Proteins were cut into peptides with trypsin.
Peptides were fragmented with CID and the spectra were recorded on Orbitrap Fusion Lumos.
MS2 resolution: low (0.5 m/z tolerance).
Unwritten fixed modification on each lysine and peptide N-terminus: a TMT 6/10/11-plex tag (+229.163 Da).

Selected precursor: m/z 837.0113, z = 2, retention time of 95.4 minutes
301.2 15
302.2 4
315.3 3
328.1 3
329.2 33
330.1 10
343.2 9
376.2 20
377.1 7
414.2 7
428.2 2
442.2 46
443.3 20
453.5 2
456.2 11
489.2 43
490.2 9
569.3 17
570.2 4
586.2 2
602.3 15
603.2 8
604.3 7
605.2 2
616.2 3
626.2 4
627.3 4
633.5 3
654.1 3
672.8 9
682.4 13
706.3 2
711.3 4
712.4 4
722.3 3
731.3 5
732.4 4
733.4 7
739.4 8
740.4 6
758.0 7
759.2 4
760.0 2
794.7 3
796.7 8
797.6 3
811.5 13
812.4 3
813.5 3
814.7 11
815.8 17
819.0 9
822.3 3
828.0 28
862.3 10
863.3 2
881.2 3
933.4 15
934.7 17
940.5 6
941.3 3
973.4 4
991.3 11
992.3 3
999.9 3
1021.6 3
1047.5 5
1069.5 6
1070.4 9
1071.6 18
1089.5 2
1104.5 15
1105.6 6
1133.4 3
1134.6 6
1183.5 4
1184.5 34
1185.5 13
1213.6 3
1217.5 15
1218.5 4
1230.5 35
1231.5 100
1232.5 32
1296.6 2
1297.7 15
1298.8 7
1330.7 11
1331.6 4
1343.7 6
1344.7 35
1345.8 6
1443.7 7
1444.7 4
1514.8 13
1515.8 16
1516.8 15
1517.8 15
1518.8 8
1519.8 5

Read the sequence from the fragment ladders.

The precursor at m/z 837.0113, charge 2+, has a neutral mass of 1672.008 Da.

Reading from the C-terminal end, the y series starts at water plus a proton (19.018):
y1 376.2: +357.2 = K(+229.16)
y2 489.2: +113.0 = L/I
y3 604.3: +115.1 = D
y4 733.4: +129.1 = E
y5 862.3: +128.9 = E
y6 991.3: +129.0 = E
y7 1104.5: +113.2 = L/I
y8 1217.5: +113.0 = L/I
y9 1330.7: +113.2 = L/I
Going from the last y ion to the whole peptide (MH+): 342.3 = L/I with the terminal +229.16

b ladder (N-terminus first), start = proton (1.007):
b1 343.2: +342.2 = L/I with the terminal +229.16
b2 456.2: +113.0 = L/I
b3 569.3: +113.1 = L/I
b4 682.4: +113.1 = L/I
b5 811.5: +129.1 = E
b6 940.5: +129.0 = E
b7 1069.5: +129.0 = E
b8 1184.5: +115.0 = D
b9 1297.7: +113.2 = L/I
The whole peptide (MH+ - H2O) lies 357.3 above the last b ion, matching K(+229.16)

The sequence assigned to this spectrum is LLLLEEEDLK, and its computed mass is 1672.006 Da. Note that the steps do not separate L from I.

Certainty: 99%
Annotation:
mz,ion
376.2,y1 +K
489.2,y2 +L
604.3,y3 +D
733.4,y4 +E
862.3,y5 +E
991.3,y6 +E
1104.5,y7 +L
1217.5,y8 +L
1330.7,y9 +L
343.2,b1 +L
456.2,b2 +L
569.3,b3 +L
682.4,b4 +L
811.5,b5 +E
940.5,b6 +E
1069.5,b7 +E
1184.5,b8 +D
1297.7,b9 +L
586.2,y3-H2O
973.4,y6-H2O
428.2,a2
828.0,precursor-H2O++
377.1,y1 isotope
490.2,y2 isotope
570.2,b3 isotope
605.2,y3 isotope
812.4,b5 isotope
863.3,y5 isotope
941.3,b6 isotope
992.3,y6 isotope
1105.6,y7 isotope
1185.5,b8 isotope
1218.5,y8 isotope
1298.8,b9 isotope
1331.6,y9 isotope